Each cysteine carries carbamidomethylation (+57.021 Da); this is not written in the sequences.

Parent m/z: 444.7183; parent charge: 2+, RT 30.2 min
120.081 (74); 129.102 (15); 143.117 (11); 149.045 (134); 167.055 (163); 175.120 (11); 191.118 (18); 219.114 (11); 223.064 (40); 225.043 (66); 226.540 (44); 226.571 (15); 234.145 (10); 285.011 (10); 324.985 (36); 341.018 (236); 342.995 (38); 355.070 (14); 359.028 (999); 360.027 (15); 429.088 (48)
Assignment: FAMYAASK (90%)
Chemical formula: C41H61N9O11S
Explained intensity: 6%
Backbone bonds with an ion: 2 of 7
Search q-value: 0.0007
Order not shown by the fragments: F1-A2, M3-A6, S7-K8
Interpreted peaks: 120.081 imm F, 129.102 y1-H2O, 191.118 a2, 219.114 b2, 234.145 y2

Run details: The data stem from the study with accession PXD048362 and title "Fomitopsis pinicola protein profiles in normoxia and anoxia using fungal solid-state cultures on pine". The sample analysed here came from Fomitopsis pinicola. Proteolytic enzyme: trypsin. Instrument of acquisition: Orbitrap Exploris 480.